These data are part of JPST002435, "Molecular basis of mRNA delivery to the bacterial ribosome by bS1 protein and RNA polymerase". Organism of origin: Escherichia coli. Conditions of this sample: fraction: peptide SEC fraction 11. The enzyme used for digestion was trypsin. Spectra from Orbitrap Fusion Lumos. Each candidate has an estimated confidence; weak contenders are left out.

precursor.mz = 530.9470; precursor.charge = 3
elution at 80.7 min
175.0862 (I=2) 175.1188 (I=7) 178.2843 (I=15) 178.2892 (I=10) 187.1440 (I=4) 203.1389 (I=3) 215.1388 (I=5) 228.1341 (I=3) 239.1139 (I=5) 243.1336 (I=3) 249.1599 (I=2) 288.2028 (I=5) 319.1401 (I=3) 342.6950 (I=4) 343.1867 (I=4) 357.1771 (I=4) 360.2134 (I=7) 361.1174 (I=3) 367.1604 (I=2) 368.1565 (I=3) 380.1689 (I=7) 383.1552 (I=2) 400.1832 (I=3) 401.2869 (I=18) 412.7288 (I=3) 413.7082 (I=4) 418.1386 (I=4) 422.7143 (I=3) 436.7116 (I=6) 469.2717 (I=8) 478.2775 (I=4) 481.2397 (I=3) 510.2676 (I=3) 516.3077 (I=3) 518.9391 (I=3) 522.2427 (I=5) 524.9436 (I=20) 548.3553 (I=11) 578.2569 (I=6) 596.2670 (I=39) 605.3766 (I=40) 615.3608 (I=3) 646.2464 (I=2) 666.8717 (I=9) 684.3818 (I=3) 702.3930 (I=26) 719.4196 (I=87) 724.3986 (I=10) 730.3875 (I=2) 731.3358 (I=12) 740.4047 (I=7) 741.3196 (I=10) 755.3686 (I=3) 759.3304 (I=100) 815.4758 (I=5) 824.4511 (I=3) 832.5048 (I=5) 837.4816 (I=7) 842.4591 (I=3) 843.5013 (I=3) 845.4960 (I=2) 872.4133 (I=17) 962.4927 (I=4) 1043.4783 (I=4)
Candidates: {"HTEIDYINGFLLR": 0.99}
PTMs: none
Monoisotopic mass: 1589.8202 Da
Precursor mass error: -0.6 ppm
Protein match: 2-dehydropantoate 2-reductase (panE, Q8XE72)
Assigned peaks:
  175.1188 y1 +R
  288.2028 y2 +L
  401.2869 y3 +L
  548.3553 y4 +F
  605.3766 y5 +G
  719.4196 y6 +N
  360.2134 y6^2
  832.5048 y7 +I
  239.1139 b2 +HT
  368.1565 b3 +E
  481.2397 b4 +I
  596.2670 b5 +D
  759.3304 b6 +Y
  380.1689 b6^2
  872.4133 b7 +I
  436.7116 b7^2
  1043.4783 b9 +NG
  522.2427 b9^2
  702.3930 y6-NH3
  815.4758 y7-NH3
  578.2569 b5-H2O
  741.3196 b6-H2O
  731.3358 a6
  524.9436 prec-H2O^3
  215.1388 EI-CO internal
  228.1341 IN internal
  243.1336 EI internal
  319.1401 NGF internal